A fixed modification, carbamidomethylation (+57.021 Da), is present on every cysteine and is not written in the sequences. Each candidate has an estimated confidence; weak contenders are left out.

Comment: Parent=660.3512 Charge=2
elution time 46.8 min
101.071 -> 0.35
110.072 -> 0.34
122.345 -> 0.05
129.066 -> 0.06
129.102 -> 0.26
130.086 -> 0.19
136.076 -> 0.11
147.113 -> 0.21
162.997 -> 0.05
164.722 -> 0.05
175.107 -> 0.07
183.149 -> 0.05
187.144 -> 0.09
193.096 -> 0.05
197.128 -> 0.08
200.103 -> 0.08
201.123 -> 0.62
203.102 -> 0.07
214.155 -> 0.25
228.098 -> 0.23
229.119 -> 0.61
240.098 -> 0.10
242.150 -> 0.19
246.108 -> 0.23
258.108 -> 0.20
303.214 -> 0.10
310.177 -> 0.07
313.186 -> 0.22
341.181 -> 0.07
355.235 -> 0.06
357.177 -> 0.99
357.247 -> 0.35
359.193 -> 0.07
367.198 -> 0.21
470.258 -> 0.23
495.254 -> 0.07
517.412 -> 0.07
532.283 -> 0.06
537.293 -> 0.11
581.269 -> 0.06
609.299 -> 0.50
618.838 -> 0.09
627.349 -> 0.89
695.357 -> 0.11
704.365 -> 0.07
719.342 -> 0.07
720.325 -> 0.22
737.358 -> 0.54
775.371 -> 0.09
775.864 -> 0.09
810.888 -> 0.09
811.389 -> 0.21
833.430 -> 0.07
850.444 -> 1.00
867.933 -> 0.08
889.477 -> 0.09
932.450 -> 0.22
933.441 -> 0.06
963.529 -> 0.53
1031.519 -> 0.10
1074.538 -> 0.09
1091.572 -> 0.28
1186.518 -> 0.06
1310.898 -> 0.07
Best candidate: VEQILQNQGYK
Certainty: secure
Calculated monoisotopic mass: 1318.6881 Da; Precursor error: -0.2 ppm; Share of listed intensity explained: 58%; Bond coverage: 9 of 10; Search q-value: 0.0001
Fragment assignments: 850.44 is y7, 357.18 is b3, 201.12 is a2, 229.12 is b2, 737.36 is y6, 963.53 is y8, 609.30 is y5, 101.07 is immonium Q, 129.10 is y1-H2O, 214.16 is internal-QI-CO, 470.26 is b4, 720.33 is y6-NH3, 147.11 is y1, 367.20 is y3, 258.11 is internal-EQ, 242.15 is internal-QI, 130.09 is y1-NH3, 136.08 is immonium Y, 240.10 is internal-EQ-H2O, 495.25 is y4, 310.18 is y2, 355.24 is internal-QIL

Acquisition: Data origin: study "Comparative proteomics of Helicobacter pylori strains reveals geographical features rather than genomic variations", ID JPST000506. The digest was prepared with trypsin.